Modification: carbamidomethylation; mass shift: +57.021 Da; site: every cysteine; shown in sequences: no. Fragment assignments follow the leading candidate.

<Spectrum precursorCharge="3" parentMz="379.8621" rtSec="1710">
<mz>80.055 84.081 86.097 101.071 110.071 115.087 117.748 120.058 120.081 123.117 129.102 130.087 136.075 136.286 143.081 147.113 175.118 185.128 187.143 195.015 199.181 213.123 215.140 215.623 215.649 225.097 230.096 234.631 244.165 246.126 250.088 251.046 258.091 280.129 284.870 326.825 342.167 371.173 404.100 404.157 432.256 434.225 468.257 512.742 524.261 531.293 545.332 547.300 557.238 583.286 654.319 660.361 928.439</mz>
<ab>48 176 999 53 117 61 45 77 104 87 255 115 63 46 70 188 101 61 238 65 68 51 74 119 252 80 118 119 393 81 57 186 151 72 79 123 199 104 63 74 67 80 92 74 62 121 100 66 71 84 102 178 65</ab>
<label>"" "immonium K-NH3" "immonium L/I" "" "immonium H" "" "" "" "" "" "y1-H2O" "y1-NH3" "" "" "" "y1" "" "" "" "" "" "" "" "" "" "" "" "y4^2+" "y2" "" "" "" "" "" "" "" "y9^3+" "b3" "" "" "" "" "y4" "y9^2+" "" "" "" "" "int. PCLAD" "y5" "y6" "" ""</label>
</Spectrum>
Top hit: IPCLADSHPK 0.99
Modifications: only the fixed ones
Calculated mass: 1136.5648 Da
Organism: Saccharomyces cerevisiae

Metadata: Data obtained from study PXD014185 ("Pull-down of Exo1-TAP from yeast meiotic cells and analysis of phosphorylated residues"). Origin (species): Saccharomyces cerevisiae. Protease used: trypsin. Fragment spectra were generated by HCD and measured on Q Exactive HF-X.